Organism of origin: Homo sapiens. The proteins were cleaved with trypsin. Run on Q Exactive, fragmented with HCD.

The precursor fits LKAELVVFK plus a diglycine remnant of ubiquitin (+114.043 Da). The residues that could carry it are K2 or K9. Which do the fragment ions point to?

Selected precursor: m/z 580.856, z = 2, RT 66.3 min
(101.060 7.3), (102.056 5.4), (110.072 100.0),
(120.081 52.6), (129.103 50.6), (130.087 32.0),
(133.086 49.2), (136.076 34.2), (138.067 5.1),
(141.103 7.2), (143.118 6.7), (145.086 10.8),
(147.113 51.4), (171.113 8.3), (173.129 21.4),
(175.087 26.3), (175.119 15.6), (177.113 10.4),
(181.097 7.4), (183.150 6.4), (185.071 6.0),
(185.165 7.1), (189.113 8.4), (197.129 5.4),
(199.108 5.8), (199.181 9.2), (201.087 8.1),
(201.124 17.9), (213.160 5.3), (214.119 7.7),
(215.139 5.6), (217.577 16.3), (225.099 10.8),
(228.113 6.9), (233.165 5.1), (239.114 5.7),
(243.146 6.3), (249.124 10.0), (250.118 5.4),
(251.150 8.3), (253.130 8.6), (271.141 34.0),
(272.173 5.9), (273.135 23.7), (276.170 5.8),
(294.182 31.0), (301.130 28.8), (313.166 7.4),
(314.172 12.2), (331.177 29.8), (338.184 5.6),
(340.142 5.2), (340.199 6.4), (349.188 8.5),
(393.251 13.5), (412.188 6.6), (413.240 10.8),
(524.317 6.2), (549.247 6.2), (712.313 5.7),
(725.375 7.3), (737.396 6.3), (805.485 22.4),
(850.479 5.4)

The assignment to K2 agrees with y1 at 147.113, y2 at 294.182 and y7 at 805.485, while the assignment to K9 does not. It sits on K2: LK[+114.0429]AELVVFK.

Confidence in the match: near certain
Assigned peaks:
- 102.056: imm. E
- 120.081: imm. F
- 129.103: y1-H2O
- 130.087: y1-NH3
- 147.113: y1
- 276.170: y2-H2O
- 294.182: y2
- 314.172: AEL internal
- 393.251: y3
- 413.240: AELV internal
- 524.317: y8++
- 805.485: y7